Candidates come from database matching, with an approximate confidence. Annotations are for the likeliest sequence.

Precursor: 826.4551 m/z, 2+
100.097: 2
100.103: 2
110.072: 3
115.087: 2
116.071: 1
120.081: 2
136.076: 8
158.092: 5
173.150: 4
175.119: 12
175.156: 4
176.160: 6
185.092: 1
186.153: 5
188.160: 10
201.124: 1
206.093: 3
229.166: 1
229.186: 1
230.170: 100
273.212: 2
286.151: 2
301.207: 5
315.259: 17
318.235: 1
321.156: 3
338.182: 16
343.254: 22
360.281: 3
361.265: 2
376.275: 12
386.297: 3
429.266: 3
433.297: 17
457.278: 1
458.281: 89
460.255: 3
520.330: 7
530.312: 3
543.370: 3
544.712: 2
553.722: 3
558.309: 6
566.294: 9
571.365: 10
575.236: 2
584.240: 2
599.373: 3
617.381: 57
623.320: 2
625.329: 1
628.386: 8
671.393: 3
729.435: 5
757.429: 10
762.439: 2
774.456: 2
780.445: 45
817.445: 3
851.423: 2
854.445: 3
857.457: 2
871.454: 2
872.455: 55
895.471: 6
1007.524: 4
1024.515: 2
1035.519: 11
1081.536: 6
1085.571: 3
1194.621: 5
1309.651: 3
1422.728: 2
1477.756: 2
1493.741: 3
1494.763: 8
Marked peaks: 230.170 = intact tag, 458.281 = b(2), 617.381 = y(4), 872.455 = b(6), 780.445 = y(5), 343.254 = b(1), 433.297 = y(2), 315.259 = a(1), 376.275 = y(1), 1035.519 = b(7), 757.429 = b(5), 571.365 = b(3), 136.076 = Y immonium, 628.386 = b(4), 520.330 = y(3), 895.471 = y(6), 1081.536 = y(8), 729.435 = a(5), 1194.621 = y(9), 1007.524 = a(7), 543.370 = a(3), 854.445 = b(6)-H2O, 1309.651 = y(10), 817.445 = p-H2O++, 599.373 = y(4)-H2O, 1024.515 = y(7), 762.439 = y(5)-H2O, 185.092 = internal PS
First choice: [TMT6plex]-LDLGEDYPSGK[TMT6plex] (almost certain, 99%)
Theoretical neutral mass: 1650.8870 Da | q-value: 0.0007 | Protein: ATP-dependent RNA helicase DHX15 (Dhx15, O35286) | Location: 7-17 | Protein's organism: Mus musculus | Order taken from the database: none

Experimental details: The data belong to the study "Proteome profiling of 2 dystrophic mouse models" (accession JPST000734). The biological material was derived from Mus musculus. Sample details: strain: C57BL/6 background; material: tibialis anterior muscle; health: mixed: healthy and Duchenne muscular dystrophy models; time: 16 weeks of age; multiplexed genotypes: wild type, mdx, mdx52 (3 mice each); fraction: IEF fraction 16. The proteins were cleaved with trypsin. Precursors were fragmented using HCD; instrument: Q Exactive.